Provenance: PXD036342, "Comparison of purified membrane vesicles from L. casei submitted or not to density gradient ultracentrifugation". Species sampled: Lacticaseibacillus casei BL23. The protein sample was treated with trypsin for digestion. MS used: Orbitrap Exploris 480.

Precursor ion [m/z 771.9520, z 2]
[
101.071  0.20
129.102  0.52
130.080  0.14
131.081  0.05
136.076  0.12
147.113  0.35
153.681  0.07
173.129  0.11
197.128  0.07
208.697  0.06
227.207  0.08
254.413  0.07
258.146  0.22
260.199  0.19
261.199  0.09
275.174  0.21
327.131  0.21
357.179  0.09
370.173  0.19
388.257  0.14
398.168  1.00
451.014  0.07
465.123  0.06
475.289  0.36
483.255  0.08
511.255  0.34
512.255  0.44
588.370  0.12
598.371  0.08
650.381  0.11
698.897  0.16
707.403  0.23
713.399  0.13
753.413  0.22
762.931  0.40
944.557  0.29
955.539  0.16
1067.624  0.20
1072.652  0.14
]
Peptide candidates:
  KNNLKDQLISLQK via the M+1 peak - 0.99
Modified residues: none
Theoretical neutral mass: 1540.8937 Da
Explained intensity: 51%
Cleavages seen: 10 of 12
Stretches of unproven order: N3-L4, Q7-L8
Matched peaks:
[
101.071  0.20 (Q immonium)
129.102  0.52 (y1-H2O)
130.080  0.14 (none)
131.081  0.05 (none)
136.076  0.12 (none)
147.113  0.35 (y1)
153.681  0.07 (none)
173.129  0.11 (none)
197.128  0.07 (none)
208.697  0.06 (none)
227.207  0.08 (none)
254.413  0.07 (none)
258.146  0.22 (y2-NH3)
260.199  0.19 (none)
261.199  0.09 (none)
275.174  0.21 (y2)
327.131  0.21 (none)
357.179  0.09 (internal DQL)
370.173  0.19 (none)
388.257  0.14 (y3)
398.168  1.00 (none)
451.014  0.07 (none)
465.123  0.06 (none)
475.289  0.36 (y4)
483.255  0.08 (none)
511.255  0.34 (none)
512.255  0.44 (none)
588.370  0.12 (y5)
598.371  0.08 (b5)
650.381  0.11 (y11++)
698.897  0.16 (y12-NH3++)
707.403  0.23 (y12++)
713.399  0.13 (b6)
753.413  0.22 (none)
762.931  0.40 (prec-NH3++)
944.557  0.29 (y8)
955.539  0.16 (none)
1067.624  0.20 (b9)
1072.652  0.14 (y9)
]